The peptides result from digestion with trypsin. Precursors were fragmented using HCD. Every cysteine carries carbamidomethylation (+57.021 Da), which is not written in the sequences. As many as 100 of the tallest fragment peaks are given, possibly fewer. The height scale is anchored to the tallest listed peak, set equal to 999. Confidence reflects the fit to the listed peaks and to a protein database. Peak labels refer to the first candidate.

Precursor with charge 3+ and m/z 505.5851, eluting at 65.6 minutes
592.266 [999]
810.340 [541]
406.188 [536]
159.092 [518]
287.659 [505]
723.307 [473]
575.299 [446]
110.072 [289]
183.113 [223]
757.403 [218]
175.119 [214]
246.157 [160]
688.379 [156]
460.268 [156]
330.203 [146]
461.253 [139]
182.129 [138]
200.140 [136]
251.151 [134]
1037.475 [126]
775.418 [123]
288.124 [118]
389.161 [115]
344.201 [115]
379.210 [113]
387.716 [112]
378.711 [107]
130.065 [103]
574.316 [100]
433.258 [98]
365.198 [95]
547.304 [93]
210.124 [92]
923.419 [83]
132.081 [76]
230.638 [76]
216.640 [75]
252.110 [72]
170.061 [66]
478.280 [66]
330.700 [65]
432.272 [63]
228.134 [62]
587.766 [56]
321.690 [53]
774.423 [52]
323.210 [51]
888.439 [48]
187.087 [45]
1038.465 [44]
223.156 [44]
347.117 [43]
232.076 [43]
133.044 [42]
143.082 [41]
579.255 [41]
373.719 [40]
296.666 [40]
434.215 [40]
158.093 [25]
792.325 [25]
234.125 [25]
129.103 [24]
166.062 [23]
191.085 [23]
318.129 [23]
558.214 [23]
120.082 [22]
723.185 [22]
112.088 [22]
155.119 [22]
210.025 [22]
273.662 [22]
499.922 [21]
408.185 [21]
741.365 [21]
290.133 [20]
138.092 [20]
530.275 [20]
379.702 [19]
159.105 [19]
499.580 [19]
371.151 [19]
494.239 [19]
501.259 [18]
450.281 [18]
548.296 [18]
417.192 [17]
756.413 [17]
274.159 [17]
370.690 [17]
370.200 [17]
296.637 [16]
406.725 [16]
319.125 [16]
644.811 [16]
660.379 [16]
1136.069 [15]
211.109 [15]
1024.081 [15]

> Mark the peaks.
110.07 imm. H | 112.09 imm. R-NH3 | 133.04 imm. C(cam) | 158.09 y1-NH3 | 159.09 imm. W | 175.12 y1 | 200.14 a2 | 210.12 b2-H2O | 211.11 b2-NH3 | 223.16 int LH-CO | 228.13 b2 | 230.64 b4-H2O 2+ | 232.08 int CA | 246.16 y2 | 251.15 int LH | 252.11 int HN | 287.66 b5-H2O 2+ | 288.12 y4-NH3 2+ | 290.13 int MW-CO | 296.64 y4 2+ | 296.67 b5 2+ | 318.13 int MW | 319.13 int WC-CO | 323.21 b3-H2O | 344.20 b6-H2O 2+ | 347.12 int WC | 387.72 b7-H2O 2+ | 389.16 y3-NH3 | 406.19 y3 | 450.28 a4 | 460.27 b4-H2O | 461.25 b4-NH3 | 478.28 b4 | 499.58 prec-H2O 3+ | 574.32 b5-H2O | 575.30 b5-NH3 | 579.26 y9-NH3 2+ | 587.77 y9 2+ | 592.27 y4 | 688.38 b6-NH3 | 723.31 y5 | 774.42 b7-H2O | 775.42 b7-NH3 | 792.33 y6-H2O | 810.34 y6 | 923.42 y7 | 1037.48 y8

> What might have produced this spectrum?
QVLHNLSMWCAR
Posterior probability: 99%

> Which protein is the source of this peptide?
Replication factor C subunit 1 (RFC1, P35251), residues 813 to 824.

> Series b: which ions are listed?
b2, b4 and b5.